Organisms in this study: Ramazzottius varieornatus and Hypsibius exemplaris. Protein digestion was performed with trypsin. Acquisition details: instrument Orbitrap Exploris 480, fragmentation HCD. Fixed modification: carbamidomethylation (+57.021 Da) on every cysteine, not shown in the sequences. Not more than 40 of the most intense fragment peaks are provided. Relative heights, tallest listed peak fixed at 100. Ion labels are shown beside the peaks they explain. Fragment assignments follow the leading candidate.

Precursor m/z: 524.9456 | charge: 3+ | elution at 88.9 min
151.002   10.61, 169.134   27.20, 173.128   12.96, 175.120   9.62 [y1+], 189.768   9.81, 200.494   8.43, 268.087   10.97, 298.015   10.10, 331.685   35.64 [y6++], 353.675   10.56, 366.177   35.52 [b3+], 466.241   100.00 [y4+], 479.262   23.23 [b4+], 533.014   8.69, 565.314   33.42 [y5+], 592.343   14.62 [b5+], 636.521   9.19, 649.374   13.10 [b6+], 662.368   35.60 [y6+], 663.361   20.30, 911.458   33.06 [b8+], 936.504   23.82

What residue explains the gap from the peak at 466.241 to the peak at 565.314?
With a residue mass of 99.068, valine (V) matches the gap of 99.073.

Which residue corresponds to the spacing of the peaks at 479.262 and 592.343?
Here the gap is 113.081, a match for leucine or isoleucine (L/I) with its residue mass of 113.084.

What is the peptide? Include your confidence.
* LDHLLGFDPVGYAR, probability 99%

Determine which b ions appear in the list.
b3, b4, b5, b6 and b8.

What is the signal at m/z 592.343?
For m/z 592.343, the assignment is b5+: the first 5 residues (LDHLL), charge 1+.

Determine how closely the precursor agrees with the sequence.
The calculated m/z is 524.9438, so the error is +3.4 ppm.

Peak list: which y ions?
y1, y4, y5 and y6.